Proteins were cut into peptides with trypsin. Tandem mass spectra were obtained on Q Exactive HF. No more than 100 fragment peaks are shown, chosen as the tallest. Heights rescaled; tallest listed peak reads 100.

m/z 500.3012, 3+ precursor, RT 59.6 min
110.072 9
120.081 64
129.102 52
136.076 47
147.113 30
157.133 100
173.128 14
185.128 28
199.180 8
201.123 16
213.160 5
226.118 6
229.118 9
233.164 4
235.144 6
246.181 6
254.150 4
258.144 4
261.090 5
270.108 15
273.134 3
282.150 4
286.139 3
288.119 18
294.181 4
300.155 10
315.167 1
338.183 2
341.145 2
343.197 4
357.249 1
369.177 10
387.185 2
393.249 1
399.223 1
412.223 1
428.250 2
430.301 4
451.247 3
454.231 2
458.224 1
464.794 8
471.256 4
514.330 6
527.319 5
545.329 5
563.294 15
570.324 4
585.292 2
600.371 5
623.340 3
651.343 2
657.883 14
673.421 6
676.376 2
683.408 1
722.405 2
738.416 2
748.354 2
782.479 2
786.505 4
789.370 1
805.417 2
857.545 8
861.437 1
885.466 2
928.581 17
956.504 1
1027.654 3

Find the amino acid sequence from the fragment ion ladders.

From precursor m/z 500.3012 and charge 3+, the neutral mass comes to 1497.882 Da.

Reading from the C-terminal end, the y series starts at water plus a proton (19.018):
y1 147.113: +128.095 = K
y2 246.181: +99.068 = V
y4 430.301: +184.120 = maybe A + L/I; order not shown
y5 545.329: +115.028 = D
y6 673.421: +128.092 = K
y7 786.505: +113.084 = L/I
y8 857.545: +71.040 = A
y9 928.581: +71.036 = A
y10 1027.654: +99.073 = V
Gap between the last y ion and the whole peptide (MH+): 471.24 = an unresolved gap

b series, read from the N-terminus, beginning at a proton (1.007):
b2 185.128: +184.121 = maybe A + L/I; order not shown
b3 300.155: +115.027 = D

Given the precursor mass, the b ion at 300.155 and the y ion at 1027.654 break bonds that are 172.09 apart: maybe A + T; order not shown

Reading, N- to C-terminus: (184.121 Da)D(172.09 Da)VAALKD(184.120 Da)VK (unresolved stretches are given as masses). Leu and Ile weigh the same, so both are written L.

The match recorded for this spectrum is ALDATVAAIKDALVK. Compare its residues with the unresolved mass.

AL weighs 184.121, for the gap of 184.121.
AT weighs 172.085, for the gap of 172.09.
AL weighs 184.121, for the gap of 184.120.
The whole peptide comes to 1497.877 Da, against 1497.882 measured.

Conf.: secure, 99%
Fragment annotation: 147.11 (y1) | 246.18 (y2) | 430.30 (y4) | 545.33 (y5) | 673.42 (y6) | 786.51 (y7) | 857.55 (y8) | 928.58 (y9) | 464.79 (y9^2) | 1027.65 (y10) | 514.33 (y10^2) | 600.37 (y12^2) | 657.88 (y13^2) | 185.13 (b2) | 300.16 (b3) | 129.10 (y1-H2O) | 527.32 (y5-H2O) | 454.23 (b5-H2O) | 157.13 (a2) | 173.13 (internal TV-CO) | 201.12 (internal TV) | 213.16 (internal LV) | 229.12 (internal LD) | 270.11 (internal DAT-H2O) | 288.12 (internal DAT) | 315.17 (internal KDA) | 343.20 (internal ATVA) | 387.19 (internal DATV) | 399.22 (internal DALV) | 428.25 (internal AIKD)